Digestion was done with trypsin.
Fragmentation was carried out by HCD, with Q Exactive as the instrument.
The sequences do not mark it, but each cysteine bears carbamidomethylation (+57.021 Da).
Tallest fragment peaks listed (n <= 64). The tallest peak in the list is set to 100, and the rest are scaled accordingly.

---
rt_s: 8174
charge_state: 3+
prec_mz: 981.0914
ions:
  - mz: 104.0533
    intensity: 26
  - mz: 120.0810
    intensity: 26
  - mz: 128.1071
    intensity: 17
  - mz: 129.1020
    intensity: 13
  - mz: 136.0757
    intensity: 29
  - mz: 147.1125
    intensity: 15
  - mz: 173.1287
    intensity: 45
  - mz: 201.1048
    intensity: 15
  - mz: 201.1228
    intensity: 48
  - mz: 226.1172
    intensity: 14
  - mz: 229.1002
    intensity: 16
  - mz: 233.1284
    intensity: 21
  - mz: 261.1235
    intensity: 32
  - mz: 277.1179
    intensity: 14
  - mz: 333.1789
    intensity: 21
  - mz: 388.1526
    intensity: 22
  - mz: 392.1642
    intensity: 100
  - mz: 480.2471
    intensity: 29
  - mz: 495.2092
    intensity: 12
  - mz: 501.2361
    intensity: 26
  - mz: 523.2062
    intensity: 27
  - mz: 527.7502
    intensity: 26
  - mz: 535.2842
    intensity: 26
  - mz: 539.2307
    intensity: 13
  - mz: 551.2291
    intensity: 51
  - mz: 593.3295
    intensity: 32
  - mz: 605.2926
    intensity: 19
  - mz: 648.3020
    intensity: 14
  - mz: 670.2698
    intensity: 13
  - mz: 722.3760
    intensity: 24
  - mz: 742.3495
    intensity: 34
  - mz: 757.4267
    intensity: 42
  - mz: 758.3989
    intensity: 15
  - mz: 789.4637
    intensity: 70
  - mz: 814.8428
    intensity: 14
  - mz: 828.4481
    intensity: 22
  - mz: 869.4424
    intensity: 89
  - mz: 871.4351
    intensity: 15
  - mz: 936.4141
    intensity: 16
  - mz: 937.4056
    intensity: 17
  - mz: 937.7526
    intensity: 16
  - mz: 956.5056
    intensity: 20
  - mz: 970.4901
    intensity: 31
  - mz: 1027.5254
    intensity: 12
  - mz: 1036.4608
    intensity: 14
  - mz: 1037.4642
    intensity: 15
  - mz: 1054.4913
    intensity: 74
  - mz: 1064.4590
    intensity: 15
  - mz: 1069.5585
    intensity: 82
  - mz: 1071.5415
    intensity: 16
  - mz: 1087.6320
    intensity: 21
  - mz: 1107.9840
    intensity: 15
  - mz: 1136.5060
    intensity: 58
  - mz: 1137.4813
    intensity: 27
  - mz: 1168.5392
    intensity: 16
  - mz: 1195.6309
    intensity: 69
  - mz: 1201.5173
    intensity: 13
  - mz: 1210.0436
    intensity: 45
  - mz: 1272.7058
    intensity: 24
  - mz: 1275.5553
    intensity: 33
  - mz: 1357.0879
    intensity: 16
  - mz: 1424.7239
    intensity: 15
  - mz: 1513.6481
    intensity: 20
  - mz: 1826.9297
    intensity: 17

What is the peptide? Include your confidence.
MPYMFGSGSLLEDGCQNPSQHNEQSK [confident]

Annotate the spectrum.
104.0533 → imm M
120.0810 → imm F
129.1020 → y1-H2O
136.0757 → imm Y
147.1125 → y1
201.1048 → a2
229.1002 → b2
392.1642 → b3
495.2092 → a4
523.2062 → b4
527.7502 → y9²⁺
539.2307 → internal PYMF
605.2926 → y5
670.2698 → b5
742.3495 → y6
814.8428 → y14²⁺
937.4056 → y25³⁺
1037.4642 → y9-NH3
1054.4913 → y9
1064.4590 → y19²⁺
1107.9840 → y20²⁺
1136.5060 → y21²⁺
1168.5392 → y10
1201.5173 → y22-NH3²⁺
1210.0436 → y22²⁺
1275.5553 → y23²⁺
1357.0879 → y24²⁺
1513.6481 → y13